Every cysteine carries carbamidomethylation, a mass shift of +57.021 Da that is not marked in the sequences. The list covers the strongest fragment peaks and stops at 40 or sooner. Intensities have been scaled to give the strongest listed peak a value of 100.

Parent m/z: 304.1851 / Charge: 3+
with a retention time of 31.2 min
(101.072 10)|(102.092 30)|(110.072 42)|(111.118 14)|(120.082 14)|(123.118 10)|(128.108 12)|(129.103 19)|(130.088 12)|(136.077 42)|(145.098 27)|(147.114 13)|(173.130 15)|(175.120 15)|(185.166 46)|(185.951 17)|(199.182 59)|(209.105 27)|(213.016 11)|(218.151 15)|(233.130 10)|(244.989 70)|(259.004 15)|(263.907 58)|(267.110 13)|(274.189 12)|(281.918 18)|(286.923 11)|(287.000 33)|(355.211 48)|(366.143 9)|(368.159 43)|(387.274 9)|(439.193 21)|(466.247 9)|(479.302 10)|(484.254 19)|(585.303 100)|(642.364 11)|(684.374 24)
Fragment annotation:
m/z 147.114: y1 +K
m/z 218.151: y2 +A
m/z 355.211: y3 +H
m/z 484.254: y4 +E
m/z 585.303: y5 +T
m/z 684.374: y6 +V
m/z 129.103: y1-H2O
m/z 130.088: y1-NH3
m/z 466.247: y4-H2O
m/z 199.182: a2
m/z 368.159: int. TEH
m/z 439.193: int. TEHA
m/z 110.072: immonium H
Rank 1: LIVTEHAK
Certainty: confident, 99%
Could also be: none found
Chemical formula: C41H71N11O12; Monoisotopic mass: 909.5284 Da; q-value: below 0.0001; Species: Bombyx mori; Measured neutral mass: 909.533 Da; Residues the ladder does not order: none

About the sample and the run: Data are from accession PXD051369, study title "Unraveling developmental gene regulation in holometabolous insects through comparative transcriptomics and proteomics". The sample comes from Bombyx mori. Experimental condition: material: whole animal; time: egg, freshly laid (white); stage: egg. The sample was digested using trypsin. Fragmentation: HCD; instrument: Orbitrap Exploris 480.